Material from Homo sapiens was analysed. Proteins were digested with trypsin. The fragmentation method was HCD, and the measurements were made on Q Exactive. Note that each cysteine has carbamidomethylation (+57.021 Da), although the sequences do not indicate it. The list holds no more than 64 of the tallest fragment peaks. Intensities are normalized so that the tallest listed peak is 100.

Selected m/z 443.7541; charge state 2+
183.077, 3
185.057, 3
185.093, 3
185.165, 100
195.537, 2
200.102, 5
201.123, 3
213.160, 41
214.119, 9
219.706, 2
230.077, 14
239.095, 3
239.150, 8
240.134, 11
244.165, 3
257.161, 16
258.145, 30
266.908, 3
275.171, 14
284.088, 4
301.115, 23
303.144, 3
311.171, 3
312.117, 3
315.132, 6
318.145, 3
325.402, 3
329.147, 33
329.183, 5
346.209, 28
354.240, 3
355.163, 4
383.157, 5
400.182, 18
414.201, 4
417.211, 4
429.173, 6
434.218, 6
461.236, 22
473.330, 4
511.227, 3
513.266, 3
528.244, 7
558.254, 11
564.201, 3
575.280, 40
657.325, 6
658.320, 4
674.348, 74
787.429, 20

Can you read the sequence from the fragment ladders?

A neutral mass of 885.494 Da follows from the precursor at m/z 443.7541 with charge 2+.

y ladder (C-terminus first), start = water + proton (19.018):
y2 275.171: +256.153 = possibly K + Q (order not shown)
y3 346.209: +71.038 = A
y4 461.236: +115.027 = D
y5 575.280: +114.044 = N
y6 674.348: +99.068 = V
y7 787.429: +113.081 = L/I
Mass difference, last y ion to MH+: 99.07 = V

Result: VLVNDA<256.153>, incomplete where a mass is shown. Read L as L or I.

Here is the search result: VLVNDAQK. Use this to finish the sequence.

- QK: calculated 256.154, observed 256.153
The whole peptide comes to 885.492 Da, against 885.494 measured.

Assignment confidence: high
Fragment assignments:
y2 +QK	275.171
y3 +A	346.209
y4 +D	461.236
y5 +N	575.280
y6 +V	674.348
y7 +L	787.429
b2 +VL	213.160
y2-H2O	257.161
y2-NH3	258.145
y3-NH3	329.183
y5-NH3	558.254
y6-NH3	657.325
a2	185.165
internal-AQ	200.102
internal-VN	214.119
internal-ND	230.077
internal-NDA	301.115
internal-DAQ	315.132
internal-VND	329.147
internal-VNDA	400.182
internal-NDAQ	429.173